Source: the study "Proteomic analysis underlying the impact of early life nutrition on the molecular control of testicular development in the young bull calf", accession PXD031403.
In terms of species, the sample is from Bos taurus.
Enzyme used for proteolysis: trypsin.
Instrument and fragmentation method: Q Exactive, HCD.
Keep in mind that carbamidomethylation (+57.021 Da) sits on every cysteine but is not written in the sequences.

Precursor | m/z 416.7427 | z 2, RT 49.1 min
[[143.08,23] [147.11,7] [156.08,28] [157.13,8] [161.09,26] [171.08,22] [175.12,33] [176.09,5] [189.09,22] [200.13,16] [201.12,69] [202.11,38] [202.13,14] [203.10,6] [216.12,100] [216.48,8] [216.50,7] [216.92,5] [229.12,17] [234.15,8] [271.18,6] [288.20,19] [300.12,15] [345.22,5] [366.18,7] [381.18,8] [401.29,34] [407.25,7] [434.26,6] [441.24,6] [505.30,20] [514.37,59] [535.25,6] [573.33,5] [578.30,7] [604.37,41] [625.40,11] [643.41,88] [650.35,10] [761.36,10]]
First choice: DLVASLSK 0.99
Modifications: none | Theoretical neutral mass: 831.4702 Da | Bonds covered: 5 of 7 | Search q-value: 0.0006 | Protein match: Beta-1,4-galactosyltransferase (B4GALT4, F6RH18) | Residues: 46-53 | Precursor neutral mass: 831.471 Da | Order not fixed by the main ion series: D1-L2, S5-L6
Peak assignments: a2 = 201.12 | y6 = 604.37 | y5 = 505.30 | b2 = 229.12 | y2 = 234.15 | y1 = 147.11 | y4 = 434.26